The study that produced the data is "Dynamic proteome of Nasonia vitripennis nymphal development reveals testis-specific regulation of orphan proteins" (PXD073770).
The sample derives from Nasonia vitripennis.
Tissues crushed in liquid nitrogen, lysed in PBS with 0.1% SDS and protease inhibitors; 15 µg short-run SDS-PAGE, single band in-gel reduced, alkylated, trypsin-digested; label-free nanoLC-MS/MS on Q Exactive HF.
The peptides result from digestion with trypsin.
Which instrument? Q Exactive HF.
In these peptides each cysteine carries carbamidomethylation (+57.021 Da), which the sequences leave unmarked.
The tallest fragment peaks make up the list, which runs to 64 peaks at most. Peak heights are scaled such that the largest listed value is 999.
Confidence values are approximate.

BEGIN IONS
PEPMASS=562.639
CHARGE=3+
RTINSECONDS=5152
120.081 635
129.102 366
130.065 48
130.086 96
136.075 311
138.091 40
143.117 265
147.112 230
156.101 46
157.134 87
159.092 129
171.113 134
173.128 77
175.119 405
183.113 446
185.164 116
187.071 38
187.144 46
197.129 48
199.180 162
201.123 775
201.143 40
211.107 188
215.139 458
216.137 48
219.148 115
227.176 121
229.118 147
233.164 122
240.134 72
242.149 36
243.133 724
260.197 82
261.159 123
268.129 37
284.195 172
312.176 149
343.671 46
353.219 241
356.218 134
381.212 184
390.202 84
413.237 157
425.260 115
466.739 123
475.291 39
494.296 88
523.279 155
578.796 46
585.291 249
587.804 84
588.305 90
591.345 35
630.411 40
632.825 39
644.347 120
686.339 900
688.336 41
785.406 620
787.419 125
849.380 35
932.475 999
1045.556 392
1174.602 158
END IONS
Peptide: EVGLLEIFVTCLHR
Certainty: 0.99
Elemental formula: C76H124N20O21S; Bond coverage: 11 of 13; Taxon: Nasonia vitripennis; Neutral mass: 1684.895 Da
Peak identities:
120.081	imm(F)
143.117	int. GL-28
171.113	int. GL
175.119	y1
199.180	int. LL-28
201.123	a2
211.107	b2-18
215.139	int. LE-28
227.176	int. LL
229.118	b2
233.164	int. IF-28
243.133	int. LE
261.159	int. IF
268.129	b3-18
284.195	int. GLL
312.176	y2
343.671	y5(2+)
356.218	int. LLE
381.212	b4-18
390.202	int. EIF
413.237	int. GLLE
425.260	y3
466.739	y7(2+)
494.296	b5-18
523.279	y8(2+)
578.796	y9-18(2+)
585.291	y4
587.804	y9(2+)
588.305	y9(2+) iso1
644.347	y10(2+)
686.339	y5
785.406	y6
932.475	y7
1045.556	y8
1174.602	y9